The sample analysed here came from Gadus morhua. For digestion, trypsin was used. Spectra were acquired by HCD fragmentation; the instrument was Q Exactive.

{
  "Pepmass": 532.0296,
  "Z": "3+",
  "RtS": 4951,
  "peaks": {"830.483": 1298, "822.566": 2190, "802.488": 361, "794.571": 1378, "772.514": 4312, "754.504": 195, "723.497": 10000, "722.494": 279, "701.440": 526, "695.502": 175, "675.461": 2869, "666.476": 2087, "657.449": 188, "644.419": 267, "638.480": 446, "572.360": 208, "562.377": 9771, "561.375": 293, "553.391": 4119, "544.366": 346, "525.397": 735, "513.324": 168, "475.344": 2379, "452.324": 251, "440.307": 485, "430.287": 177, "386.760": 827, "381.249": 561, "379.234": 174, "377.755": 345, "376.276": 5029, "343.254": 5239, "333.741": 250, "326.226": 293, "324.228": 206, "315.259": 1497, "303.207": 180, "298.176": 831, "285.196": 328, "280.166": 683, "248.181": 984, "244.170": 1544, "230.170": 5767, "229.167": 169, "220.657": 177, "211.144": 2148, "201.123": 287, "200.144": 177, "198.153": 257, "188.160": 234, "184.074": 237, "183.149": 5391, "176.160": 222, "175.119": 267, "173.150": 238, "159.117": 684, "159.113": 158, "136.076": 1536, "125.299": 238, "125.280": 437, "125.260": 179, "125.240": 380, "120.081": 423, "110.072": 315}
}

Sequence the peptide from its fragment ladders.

The precursor has m/z 532.0296 and charge 3+, which gives a neutral mass of 1593.067 Da.

y series, read from the C-terminus, starting from water plus a proton (19.018):
y1 376.276: +357.258 = K(+229.16)
y2 475.344: +99.068 = V
y3 562.377: +87.033 = S
y4 675.461: +113.084 = L/I
y5 772.514: +97.053 = P
Taking the last y ion from MH+ leaves 821.56 = a stretch that the mass alone does not identify

From the N-terminus, the b series, with one proton (1.007) as its origin:
b1 343.254: +342.247 = L/I with the terminal +229.16
b2 440.307: +97.053 = P
b3 553.391: +113.084 = L/I
b4 666.476: +113.085 = L/I
b5 723.497: +57.021 = G
b6 822.566: +99.069 = V

The peptide in the match is (tmt)-LPLLGVPLSVK(tmt), at 1593.063 Da by calculation. Note that the steps do not separate L from I.

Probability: 99%
Matched peaks: 183.149 is internal-PL-CO, 201.123 is internal-LS, 211.144 is internal-PL, 230.170 is tag ion, 280.166 is internal-PLS-H2O, 298.176 is internal-PLS, 315.259 is a1, 324.228 is internal-PLL, 343.254 is b1, 376.276 is y1, 377.755 is y5-H2O^2, 381.249 is internal-PLLG, 386.760 is y5^2, 440.307 is b2, 475.344 is y2, 525.397 is a3, 544.366 is y3-H2O, 553.391 is b3, 562.377 is y3, 638.480 is a4, 657.449 is y4-H2O, 666.476 is b4, 675.461 is y4, 695.502 is a5, 723.497 is b5, 754.504 is y5-H2O, 772.514 is y5, 794.571 is a6, 822.566 is b6